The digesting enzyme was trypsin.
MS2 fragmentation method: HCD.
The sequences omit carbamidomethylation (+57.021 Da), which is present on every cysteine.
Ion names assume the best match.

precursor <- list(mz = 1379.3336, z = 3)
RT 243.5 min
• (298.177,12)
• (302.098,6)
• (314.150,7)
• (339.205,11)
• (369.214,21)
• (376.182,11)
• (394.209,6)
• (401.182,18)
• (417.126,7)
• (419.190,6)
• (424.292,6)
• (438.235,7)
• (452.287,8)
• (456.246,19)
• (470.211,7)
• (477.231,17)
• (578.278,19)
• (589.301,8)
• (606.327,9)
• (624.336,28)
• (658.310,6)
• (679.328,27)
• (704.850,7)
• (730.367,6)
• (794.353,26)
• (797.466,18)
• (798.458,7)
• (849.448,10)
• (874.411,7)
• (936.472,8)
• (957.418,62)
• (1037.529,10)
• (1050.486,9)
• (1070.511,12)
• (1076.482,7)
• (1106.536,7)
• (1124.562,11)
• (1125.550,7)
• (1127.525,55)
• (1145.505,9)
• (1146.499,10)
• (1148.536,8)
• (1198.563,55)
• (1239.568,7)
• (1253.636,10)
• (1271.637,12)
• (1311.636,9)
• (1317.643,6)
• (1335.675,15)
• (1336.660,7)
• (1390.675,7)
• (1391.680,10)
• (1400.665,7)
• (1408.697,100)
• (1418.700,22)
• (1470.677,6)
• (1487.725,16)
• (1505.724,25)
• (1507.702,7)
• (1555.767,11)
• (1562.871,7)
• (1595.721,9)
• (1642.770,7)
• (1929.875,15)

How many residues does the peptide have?
It has 40 residues.

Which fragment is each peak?
298.177 b3; 339.205 internal PIAG; 369.214 b4; 376.182 y3; 394.209 internal PAPQ; 438.235 b5-H2O; 452.287 internal PIAGI; 456.246 b5; 470.211 y8-H2O^2; 477.231 y4; 578.278 y5; 589.301 internal PSFSLG; 606.327 b7-H2O; 624.336 b7; 679.328 y6; 704.850 y13^2; 794.353 y7; 849.448 b9; 936.472 b10; 957.418 y8; 1037.529 b11; 1050.486 y20^2; 1070.511 y9; 1124.562 b12; 1127.525 y10; 1198.563 y11; 1271.637 b13; 1311.636 y12; 1390.675 y13-H2O; 1391.680 y13-NH3; 1408.697 y13; 1418.700 b14; 1487.725 b15-H2O; 1505.724 b15; 1555.767 y14; 1929.875 y18

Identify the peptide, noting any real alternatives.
{"SPLASPAPQSTSFFSPSFSLGLGDDSFPIAGIYDTTTDNK": 0.99}